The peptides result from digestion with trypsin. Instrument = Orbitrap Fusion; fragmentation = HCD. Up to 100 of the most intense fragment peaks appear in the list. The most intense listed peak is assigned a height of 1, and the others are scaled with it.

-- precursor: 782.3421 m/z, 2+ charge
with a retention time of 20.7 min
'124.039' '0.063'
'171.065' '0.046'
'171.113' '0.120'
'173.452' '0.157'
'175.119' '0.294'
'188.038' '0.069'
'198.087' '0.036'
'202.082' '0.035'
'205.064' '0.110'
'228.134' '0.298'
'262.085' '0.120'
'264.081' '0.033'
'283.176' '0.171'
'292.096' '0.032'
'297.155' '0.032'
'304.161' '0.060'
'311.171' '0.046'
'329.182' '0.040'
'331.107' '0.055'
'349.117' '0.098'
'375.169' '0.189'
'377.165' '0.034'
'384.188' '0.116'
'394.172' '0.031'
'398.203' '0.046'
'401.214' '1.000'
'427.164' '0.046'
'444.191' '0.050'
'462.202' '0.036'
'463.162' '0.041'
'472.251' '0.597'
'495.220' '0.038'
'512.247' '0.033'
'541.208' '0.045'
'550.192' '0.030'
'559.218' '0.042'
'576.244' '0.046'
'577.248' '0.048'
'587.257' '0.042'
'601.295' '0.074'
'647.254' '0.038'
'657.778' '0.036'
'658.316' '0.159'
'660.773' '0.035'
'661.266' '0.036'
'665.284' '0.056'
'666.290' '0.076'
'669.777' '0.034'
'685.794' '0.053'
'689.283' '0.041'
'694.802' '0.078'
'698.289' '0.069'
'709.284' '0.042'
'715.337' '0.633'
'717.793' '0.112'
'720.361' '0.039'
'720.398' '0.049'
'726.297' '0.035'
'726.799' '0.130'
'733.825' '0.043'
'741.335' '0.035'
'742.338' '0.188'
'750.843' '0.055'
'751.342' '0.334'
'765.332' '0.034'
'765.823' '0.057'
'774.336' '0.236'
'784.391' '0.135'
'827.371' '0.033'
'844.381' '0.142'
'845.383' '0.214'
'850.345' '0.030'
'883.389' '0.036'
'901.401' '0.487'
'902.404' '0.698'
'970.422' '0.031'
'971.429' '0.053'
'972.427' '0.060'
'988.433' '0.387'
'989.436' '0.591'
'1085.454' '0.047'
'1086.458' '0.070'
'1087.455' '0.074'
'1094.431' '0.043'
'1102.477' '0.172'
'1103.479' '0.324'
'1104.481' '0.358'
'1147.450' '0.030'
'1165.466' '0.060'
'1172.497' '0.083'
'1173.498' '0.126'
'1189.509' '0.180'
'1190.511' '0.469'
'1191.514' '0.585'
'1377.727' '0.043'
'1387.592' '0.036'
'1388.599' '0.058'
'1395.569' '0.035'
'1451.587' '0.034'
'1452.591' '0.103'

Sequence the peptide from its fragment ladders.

Precursor neutral mass is 1562.670 Da (m/z 782.3421, charge state 2+).

Series: y; read from: C-terminus; start: water plus a proton (19.018):
y1 175.119: +156.101 = R
y2 304.161: +129.042 = E
y3 401.214: +97.053 = P
y4 472.251: +71.037 = A
y5 601.295: +129.044 = E
y6 658.316: +57.021 = G
y7 715.337: +57.021 = G
y8 844.381: +129.044 = E
y9 901.401: +57.020 = G
y10 988.433: +87.032 = S
y11 1102.477: +114.044 = N
y12 1189.509: +87.032 = S
Subtracting the last y ion from MH+: 374.17 = a gap that this step does not resolve

Reading the b ions from the N-terminus, with a proton (1.007) as the start:
b2 171.113: +170.106 = a gap that fits A + V, or G + L/I (order open)
b3 228.134: +57.021 = G
b4 375.169: +147.035 = M(+15.99)
b5 462.202: +87.033 = S
b6 576.244: +114.042 = N

Sequence with mass gaps: <170.106>GM(ox)SNSGEGGEAPER.

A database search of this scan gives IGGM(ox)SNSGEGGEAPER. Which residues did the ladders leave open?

The gap of 170.106 is IG, calculated 170.106.
The peptide's calculated mass is 1562.663 Da.

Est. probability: 0.99
Peaks accounted for: {"y1": 175.119, "y2": 304.161, "y3": 401.214, "y4": 472.251, "y5": 601.295, "y6": 658.316, "y7": 715.337, "y8": 844.381, "y9": 901.401, "y10": 988.433, "y11": 1102.477, "y12": 1189.509, "b2": 171.113, "b3": 228.134, "b4": 375.169, "b5": 462.202, "b6": 576.244, "y3-NH3": 384.188, "y9-H2O": 883.389, "y10-H2O": 970.422, "y11-NH3": 1085.454, "b4-CH4SO": 311.171, "b5-CH4SO": 398.203, "b5-H2O": 444.191, "b6-CH4SO": 512.247, "b6-NH3": 559.218, "internal SN": 202.082, "internal GM(ox)": 205.064, "internal GGM(ox)": 262.085, "internal GM(ox)S": 292.096, "internal M(ox)SN-H2O": 331.107, "internal M(ox)SN": 349.117}